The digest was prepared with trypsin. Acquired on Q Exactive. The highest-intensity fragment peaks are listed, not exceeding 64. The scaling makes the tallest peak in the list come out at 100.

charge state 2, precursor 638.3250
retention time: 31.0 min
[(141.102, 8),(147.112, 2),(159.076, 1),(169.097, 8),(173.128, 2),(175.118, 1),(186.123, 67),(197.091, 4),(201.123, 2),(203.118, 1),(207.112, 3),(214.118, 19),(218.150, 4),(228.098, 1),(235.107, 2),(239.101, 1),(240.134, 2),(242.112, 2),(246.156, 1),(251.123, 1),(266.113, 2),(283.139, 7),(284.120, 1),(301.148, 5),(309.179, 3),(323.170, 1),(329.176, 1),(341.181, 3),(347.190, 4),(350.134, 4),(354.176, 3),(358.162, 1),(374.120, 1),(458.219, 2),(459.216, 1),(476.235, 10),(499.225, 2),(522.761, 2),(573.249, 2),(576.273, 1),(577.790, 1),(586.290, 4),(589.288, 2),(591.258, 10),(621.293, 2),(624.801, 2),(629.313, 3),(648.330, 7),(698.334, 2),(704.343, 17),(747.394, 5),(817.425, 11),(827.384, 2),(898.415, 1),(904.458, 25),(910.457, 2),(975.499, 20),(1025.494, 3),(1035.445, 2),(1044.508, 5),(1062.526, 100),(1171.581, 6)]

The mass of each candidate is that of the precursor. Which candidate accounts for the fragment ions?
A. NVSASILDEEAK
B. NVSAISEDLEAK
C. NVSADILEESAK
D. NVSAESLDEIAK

A

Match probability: 99%
Peaks accounted for: y(1)+ = 147.112, y(2)+ = 218.150, y(3)+ = 347.190, y(4)+ = 476.235, y(5)+ = 591.258, y(6)+ = 704.343, y(7)+ = 817.425, y(8)+ = 904.458, y(9)+ = 975.499, y(10)+ = 1062.526, b(2)+ = 214.118, b(3)+ = 301.148, b(5)+ = 459.216, y(2)-NH3+ = 201.123, y(3)-H2O+ = 329.176, y(4)-H2O+ = 458.219, y(5)-H2O+ = 573.249, y(10)-H2O+ = 1044.508, y(10)-H2O++ = 522.761, b(2)-NH3+ = 197.091, b(3)-H2O+ = 283.139, b(3)-NH3+ = 284.120, b(4)-H2O+ = 354.176, a(2)+ = 186.123, p-H2O++ = 629.313, int(SA) = 159.076, int(LDE) = 358.162, int(DEE) = 374.120